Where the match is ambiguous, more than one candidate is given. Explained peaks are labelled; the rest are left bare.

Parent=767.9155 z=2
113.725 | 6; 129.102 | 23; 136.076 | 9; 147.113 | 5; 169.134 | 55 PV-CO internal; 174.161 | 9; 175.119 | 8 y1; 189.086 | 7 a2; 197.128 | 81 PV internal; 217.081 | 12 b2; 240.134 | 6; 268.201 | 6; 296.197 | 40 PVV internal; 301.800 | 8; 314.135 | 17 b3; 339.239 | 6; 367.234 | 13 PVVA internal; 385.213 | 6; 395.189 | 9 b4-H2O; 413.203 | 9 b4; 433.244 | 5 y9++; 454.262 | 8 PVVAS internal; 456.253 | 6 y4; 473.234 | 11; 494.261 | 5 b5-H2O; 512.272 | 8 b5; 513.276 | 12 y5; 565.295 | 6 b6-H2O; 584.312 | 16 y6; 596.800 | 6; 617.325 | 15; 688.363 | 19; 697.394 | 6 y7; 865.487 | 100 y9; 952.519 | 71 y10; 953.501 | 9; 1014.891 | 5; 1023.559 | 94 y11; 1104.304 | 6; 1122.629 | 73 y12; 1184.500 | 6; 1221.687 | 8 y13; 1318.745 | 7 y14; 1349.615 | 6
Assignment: SEPVVASPALAGPSPR
Posterior probability: 99%
PTMs: none | Elemental formula: C67H111N19O22 | Monoisotopic mass: 1533.8151 Da | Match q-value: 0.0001 | Protein match: Photoreceptor-specific nuclear receptor (Nr2e3, Q9QXZ7) | Protein positions: 136-151 | Protein's organism: Mus musculus

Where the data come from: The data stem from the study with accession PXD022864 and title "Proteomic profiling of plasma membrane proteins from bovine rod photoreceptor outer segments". Organisms in this study: Bos taurus and Mus musculus. The digest was prepared with trypsin. Acquisition: HCD on Q Exactive HF.